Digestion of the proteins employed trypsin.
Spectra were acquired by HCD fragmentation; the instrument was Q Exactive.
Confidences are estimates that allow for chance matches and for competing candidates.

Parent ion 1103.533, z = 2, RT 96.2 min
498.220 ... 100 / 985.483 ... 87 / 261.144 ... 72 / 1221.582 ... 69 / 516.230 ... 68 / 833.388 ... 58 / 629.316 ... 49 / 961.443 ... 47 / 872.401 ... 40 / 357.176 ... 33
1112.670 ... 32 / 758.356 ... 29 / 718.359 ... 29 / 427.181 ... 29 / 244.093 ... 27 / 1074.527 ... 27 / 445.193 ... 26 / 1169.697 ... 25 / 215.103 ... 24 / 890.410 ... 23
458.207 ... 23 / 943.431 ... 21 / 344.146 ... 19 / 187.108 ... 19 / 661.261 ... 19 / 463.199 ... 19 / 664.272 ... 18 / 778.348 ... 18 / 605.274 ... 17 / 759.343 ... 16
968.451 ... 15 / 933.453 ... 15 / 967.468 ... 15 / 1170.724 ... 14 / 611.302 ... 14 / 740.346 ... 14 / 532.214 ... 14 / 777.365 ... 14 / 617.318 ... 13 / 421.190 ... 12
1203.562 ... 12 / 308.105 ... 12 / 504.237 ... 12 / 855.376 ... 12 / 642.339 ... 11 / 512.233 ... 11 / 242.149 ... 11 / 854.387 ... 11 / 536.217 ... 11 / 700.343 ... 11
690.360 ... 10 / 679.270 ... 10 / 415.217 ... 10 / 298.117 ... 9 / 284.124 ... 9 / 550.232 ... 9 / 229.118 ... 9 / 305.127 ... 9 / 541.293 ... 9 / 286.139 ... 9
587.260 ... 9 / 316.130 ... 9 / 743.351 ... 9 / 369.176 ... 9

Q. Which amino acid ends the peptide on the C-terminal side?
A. Glutamate [E].

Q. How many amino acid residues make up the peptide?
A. Its length is 20 residues.

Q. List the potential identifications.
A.
1. DVETAIENIPSLC[Carbamidomethyl]FLDGALE, 99%

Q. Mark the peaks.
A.
mz,ion
261.144,y2 +LE
617.318,y6
1221.582,y11
215.103,b2 +DV
344.146,b3 +E
445.193,b4 +T
516.230,b5 +A
629.316,b6 +I
758.356,b7 +E
872.401,b8 +N
985.483,b9 +I
1203.562,y11-H2O
427.181,b4-H2O
498.220,b5-H2O
611.302,b6-H2O
740.346,b7-H2O
854.387,b8-H2O
855.376,b8-NH3
967.468,b9-H2O
968.451,b9-NH3
187.108,a2
229.118,int. VE
242.149,int. GAL
244.093,int. EN
286.139,int. LDG
308.105,int. C[Carbamidomethyl]F
357.176,int. IEN
415.217,int. ETAI
421.190,int. LC[Carbamidomethyl]F
458.207,int. PSLC[Carbamidomethyl]
536.217,int. C[Carbamidomethyl]FLD
605.274,int. PSLC[Carbamidomethyl]F
718.359,int. PSLC[Carbamidomethyl]FL

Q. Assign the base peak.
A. m/z 498.220 corresponds to b5-H2O, i.e. the first 5 residues (DVETA), charge 1+ after loss of water.

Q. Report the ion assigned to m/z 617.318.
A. For m/z 617.318, the assignment is y6: the last 6 residues (LDGALE), charge 1+.

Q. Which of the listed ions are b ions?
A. b2, b3, b4, b5, b6, b7, b8 and b9.

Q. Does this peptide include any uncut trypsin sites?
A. Count: 0.